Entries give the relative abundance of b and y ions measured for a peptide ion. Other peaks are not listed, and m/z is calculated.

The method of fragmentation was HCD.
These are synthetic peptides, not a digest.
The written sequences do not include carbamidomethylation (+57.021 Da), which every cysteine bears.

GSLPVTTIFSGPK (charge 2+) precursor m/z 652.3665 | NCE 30
1046.5880 ... 0.82 y10
949.5353 ... 0.23 y9
850.4669 ... 0.91 y8
749.4192 ... 0.21 y7
648.3715 ... 0.09 y6
580.3397 ... 0.09 y11 2+
535.2875 ... 0.11 y5
523.7977 ... 1.00 y10 2+
388.2191 ... 0.06 y4
355.1976 ... 0.04 b4
301.1870 ... 0.04 y3
258.1448 ... 0.02 b3
244.1656 ... 0.02 y2
147.1128 ... 0.01 y1
145.0608 ... 0.01 b2

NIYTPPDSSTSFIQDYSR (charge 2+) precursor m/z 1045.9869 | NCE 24
1863.8396 ... 0.02 y16
1829.8229 ... 0.01 b16
1700.7762 ... 0.07 y15
1599.7285 ... 0.42 y14
1502.6758 ... 0.06 y13
1405.6230 ... 0.02 y12
1310.5900 ... 0.01 b12
1290.5961 ... 0.03 y11
1203.5641 ... 0.02 y10
1116.5320 ... 0.01 y9
1015.4843 ... 0.01 y8
975.4418 ... 0.01 b9
932.4234 ... 0.06 y16 2+
928.4523 ... 0.01 y7
888.4098 ... 0.01 b8
850.8917 ... 0.16 y15 2+
800.3679 ... 1.00 y14 2+
781.3839 ... 0.02 y6
751.8416 ... 0.01 y13 2+
668.2998 ... 0.03 y5
589.2980 ... 0.01 b5
540.2413 ... 0.02 y4
492.2453 ... 0.17 b4
425.2143 ... 0.02 y3
391.1976 ... 0.12 b3
262.1510 ... 0.01 y2
228.1343 ... 0.14 b2
175.1190 ... 0.01 y1

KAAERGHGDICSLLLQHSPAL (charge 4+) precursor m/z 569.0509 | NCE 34
1035.5330 ... 0.04 b10
987.5023 ... 0.02 b18 2+
943.9863 ... 0.03 b17 2+
922.4490 ... 0.08 b9
878.5094 ... 0.14 y8
875.4568 ... 0.21 b16 2+
811.4276 ... 0.13 b15 2+
765.4254 ... 0.24 y7
754.8856 ... 0.41 b14 2+
750.4006 ... 0.04 b7
715.7005 ... 0.04 y20 3+
714.7006 ... 0.12 b20 3+
698.3435 ... 0.83 b13 2+
692.0215 ... 0.05 y19 3+
691.0215 ... 0.11 b19 3+
658.6707 ... 0.38 b18 3+
652.3413 ... 0.11 y6
641.8015 ... 1.00 b12 2+
629.6600 ... 0.15 b17 3+
613.3416 ... 0.02 b6
598.2855 ... 0.43 b11 2+
541.2875 ... 0.02 b15 3+
524.2827 ... 0.16 y5
518.2701 ... 0.57 b10 2+
465.8981 ... 0.02 b13 3+
461.7281 ... 0.76 b9 2+
439.7584 ... 0.03 y8 2+
428.2034 ... 0.05 b12 3+
404.2146 ... 0.06 b8 2+
400.2191 ... 0.02 b4
399.1927 ... 0.05 b11 3+
387.2238 ... 0.10 y4
383.2163 ... 0.05 y7 2+
375.7039 ... 0.05 b7 2+
345.8492 ... 0.04 b10 3+
308.1545 ... 0.03 b9 3+
300.1918 ... 0.21 y3
271.1765 ... 0.02 b3
203.1390 ... 0.08 y2
200.1394 ... 0.04 b2
132.1019 ... 0.93 y1

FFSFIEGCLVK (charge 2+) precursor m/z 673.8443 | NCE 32
1199.6129 ... 0.08 y10
1052.5444 ... 1.00 y9
965.5125 ... 0.29 y8
818.4440 ... 0.51 y7
771.3712 ... 0.01 b6
705.3600 ... 0.60 y6
642.3286 ... 0.01 b5
576.3174 ... 0.47 y5
529.2446 ... 0.02 b4
519.2960 ... 0.09 y4
409.7257 ... 0.02 y7 2+
382.1761 ... 0.25 b3
359.2653 ... 0.09 y3
295.1441 ... 0.56 b2
246.1812 ... 0.10 y2
147.1128 ... 0.11 y1

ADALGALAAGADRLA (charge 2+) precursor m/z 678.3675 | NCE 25
1169.6637 ... 0.01 y13
1153.5961 ... 0.07 b13
1098.6266 ... 0.05 y12
997.4949 ... 0.01 b12
985.5425 ... 0.70 y11
928.5211 ... 0.20 y10
882.4680 ... 0.02 b11
857.4839 ... 0.56 y9
811.4308 ... 0.04 b10
754.4094 ... 0.19 b9
744.3999 ... 1.00 y8
683.3723 ... 0.31 b8
673.3628 ... 0.87 y7
633.8437 ... 0.06 b14 2+
612.3351 ... 0.37 b7
602.3256 ... 0.88 y6
585.3355 ... 0.06 y13 2+
577.3016 ... 0.21 b13 2+
549.8170 ... 0.08 y12 2+
545.3042 ... 0.13 y5
499.2511 ... 0.43 b6
493.2749 ... 0.01 y11 2+
474.2671 ... 0.11 y4
464.7642 ... 0.01 y10 2+
428.2140 ... 0.18 b5
371.1925 ... 0.18 b4
359.2401 ... 0.06 y3
258.1085 ... 0.53 b3
203.1390 ... 0.05 y2
187.0713 ... 0.05 b2

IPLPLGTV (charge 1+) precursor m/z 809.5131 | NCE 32
696.4291 ... 0.12 y7
692.4341 ... 0.03 b7
599.3763 ... 0.10 y6
591.3865 ... 0.04 b6
534.3650 ... 0.07 b5
486.2922 ... 1.00 y5
421.2809 ... 0.12 b4
389.2395 ... 0.02 y4
324.2282 ... 0.10 b3
276.1554 ... 0.04 y3
219.1339 ... 0.01 y2
211.1441 ... 0.36 b2
118.0863 ... 0.01 y1

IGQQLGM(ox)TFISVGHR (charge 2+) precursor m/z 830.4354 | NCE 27
1361.6995 ... 0.18 y12
1233.6409 ... 0.40 y11
1120.5568 ... 1.00 y10
1063.5353 ... 0.21 y9
916.4999 ... 0.35 y8
815.4523 ... 0.32 y7
773.8934 ... 0.21 y14 2+
681.3533 ... 0.10 y12 2+
668.3839 ... 0.17 y6
597.3355 ... 0.12 b6
555.2997 ... 0.47 y5
540.3140 ... 0.16 b5
427.2299 ... 0.23 b4
369.1993 ... 0.49 y3
299.1714 ... 0.21 b3
175.1190 ... 0.14 y1

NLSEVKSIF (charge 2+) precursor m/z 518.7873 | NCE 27
922.5244 ... 0.02 y8
871.4883 ... 0.07 b8
809.4404 ... 0.97 y7
758.4043 ... 0.12 b7
722.4083 ... 0.16 y6
671.3723 ... 0.02 b6
593.3657 ... 0.19 y5
543.2773 ... 0.04 b5
494.2973 ... 0.22 y4
461.7658 ... 0.04 y8 2+
436.2478 ... 0.01 b8 2+
405.2238 ... 0.03 y7 2+
379.7058 ... 0.01 b7 2+
366.2024 ... 0.01 y3
361.7078 ... 0.01 y6 2+
336.1898 ... 0.01 b6 2+
315.1663 ... 0.10 b3
297.1865 ... 0.01 y5 2+
279.1703 ... 0.04 y2
228.1343 ... 1.00 b2
166.0863 ... 0.67 y1

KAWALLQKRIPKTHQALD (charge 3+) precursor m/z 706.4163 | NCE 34
995.0732 ... 0.84 y17 2+
959.5547 ... 1.00 y16 2+
909.4789 ... 0.35 y8
866.5151 ... 0.65 y15 2+
836.5121 ... 0.98 b14 2+
830.9965 ... 0.40 y14 2+
774.4545 ... 0.32 y13 2+
684.3311 ... 0.21 y6
583.2834 ... 0.41 y5
570.3398 ... 0.21 b5
548.3429 ... 0.13 b9 2+
457.2558 ... 0.14 b4
446.2245 ... 0.15 y4
386.2187 ... 0.28 b3
318.1660 ... 0.16 y3
247.1288 ... 0.26 y2
200.1394 ... 0.83 b2
134.0448 ... 0.16 y1

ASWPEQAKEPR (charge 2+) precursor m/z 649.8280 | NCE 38
1140.5796 ... 0.03 y9
954.5003 ... 1.00 y8
857.4476 ... 0.22 y7
728.4050 ... 0.29 y6
614.3094 ... 0.01 y10 2+
600.3464 ... 0.19 y5
570.7935 ... 0.03 y9 2+
529.3093 ... 0.10 y4
477.7538 ... 0.32 y8 2+
429.2274 ... 0.04 y7 2+
401.2143 ... 0.06 y3
364.7061 ... 0.02 y6 2+
345.1557 ... 0.01 b3
272.1717 ... 0.78 y2
175.1190 ... 0.12 y1

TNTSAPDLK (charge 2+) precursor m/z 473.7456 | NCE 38
845.4363 ... 0.01 y8
731.3934 ... 0.12 y7
630.3457 ... 0.15 y6
543.3137 ... 0.19 y5
475.2147 ... 0.01 b5
472.2766 ... 0.72 y4
375.2238 ... 0.13 y3
317.1456 ... 0.04 b3
272.1605 ... 0.01 y5 2+
260.1969 ... 1.00 y2
236.6419 ... 0.06 y4 2+
216.0979 ... 0.50 b2
147.1128 ... 0.36 y1

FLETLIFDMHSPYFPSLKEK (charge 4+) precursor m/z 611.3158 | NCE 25
1108.6038 ... 0.08 y9
1027.0267 ... 0.10 y17 2+
976.5029 ... 0.18 y16 2+
919.9609 ... 0.51 y15 2+
919.9448 ... 0.51 b15 2+
863.4189 ... 0.89 y14 2+
848.4876 ... 0.09 y7
797.8842 ... 0.11 b13 2+
789.8847 ... 0.33 y13 2+
765.7292 ... 0.11 y19 3+
732.3712 ... 0.15 y12 2+
728.0345 ... 0.50 y18 3+
723.0359 ... 0.29 b18 3+
717.4182 ... 0.08 b6
716.3525 ... 0.20 b12 2+
701.4192 ... 0.85 y6
685.0203 ... 0.28 y17 3+
667.8261 ... 0.05 b11 2+
666.8510 ... 0.10 y11 2+
651.3377 ... 0.23 y16 3+
613.6431 ... 0.34 y15 3+
604.3665 ... 0.19 y5
598.3215 ... 0.19 y10 2+
575.9484 ... 0.16 y14 3+
554.8055 ... 0.07 y9 2+
506.2791 ... 0.05 y8 2+
491.2500 ... 0.06 b4
488.5832 ... 0.10 y12 3+
424.7475 ... 0.12 y7 2+
404.2504 ... 0.04 y3
390.2024 ... 0.18 b3
351.2133 ... 0.77 y6 2+
261.1598 ... 1.00 b2
147.1128 ... 0.09 y1